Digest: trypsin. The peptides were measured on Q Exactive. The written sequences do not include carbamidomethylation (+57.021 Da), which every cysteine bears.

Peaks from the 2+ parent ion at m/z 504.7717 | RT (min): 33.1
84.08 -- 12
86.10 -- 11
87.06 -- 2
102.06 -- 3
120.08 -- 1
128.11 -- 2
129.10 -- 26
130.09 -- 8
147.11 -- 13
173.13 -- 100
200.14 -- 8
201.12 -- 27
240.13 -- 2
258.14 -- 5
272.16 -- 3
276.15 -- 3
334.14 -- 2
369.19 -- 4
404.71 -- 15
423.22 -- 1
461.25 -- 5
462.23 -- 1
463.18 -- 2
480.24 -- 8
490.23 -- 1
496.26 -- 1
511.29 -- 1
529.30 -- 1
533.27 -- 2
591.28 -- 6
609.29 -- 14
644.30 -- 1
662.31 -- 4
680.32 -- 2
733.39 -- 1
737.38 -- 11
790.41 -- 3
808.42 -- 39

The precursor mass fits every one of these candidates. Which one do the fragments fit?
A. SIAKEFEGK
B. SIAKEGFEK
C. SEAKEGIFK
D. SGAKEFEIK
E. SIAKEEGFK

Selected: B, SIAKEGFEK. In terms of matched b and y ions, the counts are 11 for A, 14 for B, 2 for C, 2 for D and 11 for E.

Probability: 0.99
Peak identities: {"173.13": "a2", "808.42": "y7", "201.12": "b2", "129.10": "y1-H2O", "404.71": "y7++", "609.29": "y5", "147.11": "y1", "84.08": "Imm-K-NH3", "737.38": "y6", "86.10": "Imm-L/I", "130.09": "y1-NH3", "200.14": "internal-AK", "480.24": "y4", "591.28": "y5-H2O", "461.25": "y8++", "258.14": "y2-H2O", "369.19": "y6++", "790.41": "y7-H2O", "102.06": "Imm-E", "272.16": "b3", "276.15": "y2", "463.18": "internal-EGFE", "334.14": "internal-EGF", "462.23": "y4-H2O", "529.30": "b5", "120.08": "Imm-F", "423.22": "y3", "733.39": "b7", "511.29": "b5-H2O"}